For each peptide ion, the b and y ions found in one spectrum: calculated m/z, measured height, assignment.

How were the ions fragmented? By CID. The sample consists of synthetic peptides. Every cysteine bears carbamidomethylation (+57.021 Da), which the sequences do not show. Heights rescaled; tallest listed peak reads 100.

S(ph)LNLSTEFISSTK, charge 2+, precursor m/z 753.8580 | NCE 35
248.160(3) <y2>
281.090(10) <b2>
335.193(19) <y3>
341.692(1) <y6 2+>
395.133(33) <b3>
422.225(62) <y4>
508.217(31) <b4>
535.309(18) <y5>
556.795(1) <y10 2+>
595.249(11) <b5>
613.817(7) <y11 2+>
670.359(2) <y12 2+>
682.377(41) <y6>
696.296(75) <b6>
811.420(23) <y7>
825.339(3) <b7>
912.467(44) <y8>
972.407(4) <b8>
999.499(100) <y9>
1085.491(10) <b9>
1112.583(37) <y10>
1172.523(5) <b10>
1226.626(15) <y11>
1259.556(2) <b11>
1360.603(2) <b12>

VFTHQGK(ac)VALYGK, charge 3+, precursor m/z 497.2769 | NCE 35
204.134(1) <y2>
247.144(10) <b2>
325.697(2) <y6 2+>
348.192(1) <b3>
367.198(8) <y3>
410.750(2) <y7 2+>
420.722(18) <b7 2+>
439.261(2) <y8 2+>
470.256(17) <b8 2+>
480.282(15) <y4>
485.251(26) <b4>
505.775(3) <b9 2+>
551.319(24) <y5>
562.317(4) <b10 2+>
571.819(4) <y10 2+>
613.309(4) <b5>
622.343(100) <y11 2+>
643.848(2) <b11 2+>
650.387(17) <y6>
672.359(2) <b12 2+>
695.878(32) <y12 2+>
840.436(4) <b7>
1005.573(1) <y9>

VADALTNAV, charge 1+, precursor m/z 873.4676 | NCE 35
404.214(4) <y4>
470.261(9) <b5>
517.298(4) <y5>
571.309(10) <b6>
588.335(2) <y6>
685.352(20) <b7>
703.362(5) <y7>
756.389(100) <b8>
774.399(6) <y8>

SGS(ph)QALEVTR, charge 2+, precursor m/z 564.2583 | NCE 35
175.119(8) <y1>
276.167(41) <y2>
312.059(9) <b3>
344.703(2) <y6 2+>
375.235(69) <y3>
408.732(5) <y7 2+>
440.118(3) <b4>
492.232(9) <y8 2+>
504.278(100) <y4>
511.155(14) <b5>
520.742(14) <y9 2+>
617.362(68) <y5>
624.239(6) <b6>
688.399(36) <y6>
753.281(11) <b7>
816.457(10) <y7>
852.350(7) <b8>
953.398(4) <b9>

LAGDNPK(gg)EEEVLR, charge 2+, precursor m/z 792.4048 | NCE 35
242.150(1) <b3>
288.203(12) <y2>
357.177(7) <b4>
387.271(10) <y3>
470.230(2) <b8 2+>
471.220(15) <b5>
508.772(3) <y7 2+>
516.314(23) <y4>
534.751(1) <b9 2+>
557.299(82) <y8 2+>
568.273(2) <b6>
614.320(42) <y9 2+>
645.357(37) <y5>
648.807(2) <b11 2+>
671.833(9) <y10 2+>
700.344(69) <y11 2+>
705.349(1) <b12 2+>
735.863(36) <y12 2+>
774.399(63) <y6>
810.410(8) <b7>
939.453(13) <b8>
1016.537(12) <y7>
1068.496(8) <b9>
1113.590(100) <y8>
1197.538(7) <b10>
1227.633(22) <y9>
1296.607(8) <b11>
1342.660(1) <y10>
1399.681(5) <y11>
1409.691(11) <b12>

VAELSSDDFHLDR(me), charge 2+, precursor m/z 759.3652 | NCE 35
300.155(17) <b3>
304.162(8) <y2>
408.704(2) <y6 2+>
413.239(8) <b4>
417.246(16) <y3>
466.217(1) <y7 2+>
500.271(7) <b5>
509.733(2) <y8 2+>
551.246(1) <b10 2+>
553.249(13) <y9 2+>
554.305(31) <y4>
587.304(2) <b6>
609.791(47) <y10 2+>
665.302(38) <b12 2+>
674.312(52) <y11 2+>
701.373(29) <y5>
702.330(15) <b7>
709.831(25) <y12 2+>
816.400(28) <y6>
817.357(14) <b8>
931.427(28) <y7>
964.426(5) <b9>
1018.459(64) <y8>
1101.485(15) <b10>
1105.491(100) <y9>
1214.569(10) <b11>
1218.575(17) <y10>
1329.596(16) <b12>
1347.618(6) <y11>